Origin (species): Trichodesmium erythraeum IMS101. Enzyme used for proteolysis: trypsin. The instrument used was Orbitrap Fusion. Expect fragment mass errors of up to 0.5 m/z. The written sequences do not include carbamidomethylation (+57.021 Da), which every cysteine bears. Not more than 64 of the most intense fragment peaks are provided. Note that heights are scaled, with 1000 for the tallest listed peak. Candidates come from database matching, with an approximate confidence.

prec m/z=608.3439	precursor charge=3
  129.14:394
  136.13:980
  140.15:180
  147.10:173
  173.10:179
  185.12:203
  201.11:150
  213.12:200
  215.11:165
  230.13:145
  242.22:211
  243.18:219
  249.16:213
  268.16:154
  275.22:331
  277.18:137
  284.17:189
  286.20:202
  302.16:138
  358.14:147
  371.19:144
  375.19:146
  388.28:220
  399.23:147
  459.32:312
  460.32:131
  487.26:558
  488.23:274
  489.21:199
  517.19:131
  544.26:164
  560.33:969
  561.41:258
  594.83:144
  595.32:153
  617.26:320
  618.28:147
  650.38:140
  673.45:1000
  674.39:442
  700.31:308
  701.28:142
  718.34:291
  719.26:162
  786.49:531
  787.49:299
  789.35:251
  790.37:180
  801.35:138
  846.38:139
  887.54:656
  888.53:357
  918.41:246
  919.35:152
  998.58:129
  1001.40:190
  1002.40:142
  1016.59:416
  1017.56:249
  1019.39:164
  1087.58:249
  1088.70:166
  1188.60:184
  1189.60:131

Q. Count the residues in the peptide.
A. It contains 16 residues.

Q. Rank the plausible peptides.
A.
* QTYLETAETLLTALKK (99%)

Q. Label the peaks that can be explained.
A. 129.14 -> y1-H2O, 136.13 -> imm. Y, 147.10 -> y1, 230.13 -> b2 or y4^2, 275.22 -> y2, 371.19 -> y3-NH3, 375.19 -> b3-H2O, 388.28 -> y3, 459.32 -> y4, 460.32 -> y4 M+1, 544.26 -> y10^2, 560.33 -> y5, 561.41 -> y5 M+1, 595.32 -> y11^2, 617.26 -> b5-H2O, 650.38 -> y12-H2O^2, 673.45 -> y6, 674.39 -> y6 M+1, 718.34 -> b6-H2O or b13^2, 786.49 -> y7, 787.49 -> y7 M+1, 789.35 -> b7-H2O, 887.54 -> y8, 888.53 -> y8 M+1, 918.41 -> b8-H2O, 919.35 -> b8-H2O M+1, 998.58 -> y9-H2O, 1016.59 -> y9, 1017.56 -> y9 M+1, 1019.39 -> b9-H2O, 1087.58 -> y10, 1088.70 -> y10 M+1, 1188.60 -> y11, 1189.60 -> y11 M+1

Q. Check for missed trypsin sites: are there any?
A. Yes, 1; the enzyme did not cut after K15.

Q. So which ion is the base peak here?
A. The peak at m/z 673.45 is the ion y6, which here means the last 6 residues (LTALKK), charge 1+.

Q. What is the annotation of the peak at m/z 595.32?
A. The ion at m/z 595.32 is y11^2, corresponding to the last 11 residues (TAETLLTALKK), charge 2+.